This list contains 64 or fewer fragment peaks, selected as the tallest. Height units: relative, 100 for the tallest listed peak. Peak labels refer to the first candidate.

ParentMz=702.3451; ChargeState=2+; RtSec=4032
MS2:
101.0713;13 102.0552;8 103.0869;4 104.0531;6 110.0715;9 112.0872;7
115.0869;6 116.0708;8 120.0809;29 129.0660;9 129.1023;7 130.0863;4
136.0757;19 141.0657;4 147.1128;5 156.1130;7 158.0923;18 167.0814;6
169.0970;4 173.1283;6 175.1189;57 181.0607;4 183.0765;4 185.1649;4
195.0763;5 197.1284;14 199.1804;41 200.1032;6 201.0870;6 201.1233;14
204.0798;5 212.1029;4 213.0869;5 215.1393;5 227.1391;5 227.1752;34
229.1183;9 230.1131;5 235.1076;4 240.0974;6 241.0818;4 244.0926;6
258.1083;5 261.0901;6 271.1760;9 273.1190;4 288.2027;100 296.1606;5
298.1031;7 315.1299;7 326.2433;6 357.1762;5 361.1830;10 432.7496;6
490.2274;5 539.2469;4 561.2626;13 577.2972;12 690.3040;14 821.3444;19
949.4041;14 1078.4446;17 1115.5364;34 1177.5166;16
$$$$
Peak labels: 175.1189 y1 | 361.1830 y3 | 490.2274 y4 | 561.2626 y5 | 690.3040 y6 | 821.3444 y7 | 949.4041 y8 | 1078.4446 y9 | 1177.5166 y10 | 227.1752 b2 | 326.2433 b3 | 158.0923 y1-NH3 | 273.1190 y2-NH3 | 199.1804 a2 | 357.1762 int(VEQ) | 101.0713 imm. Q | 102.0552 imm. E | 104.0531 imm. M | 112.0872 imm. R-NH3
Sequence: LLVEQMEAEADR, probability 0.99
Modifications: none
Calculated monoisotopic mass: 1402.6762 Da
Cleavages seen: 9 of 11
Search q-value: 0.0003
Measured neutral mass: 1402.676 Da

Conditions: The sample derives from Brugia malayi. Recorded for this sample: material: microfilariae; time: microfilariae; treatment: PNGase F deglycosylation in 18O water; extract: total tryptic peptides (no enrichment). Digestion: trypsin. Spectra from Q Exactive, fragmentation method HCD.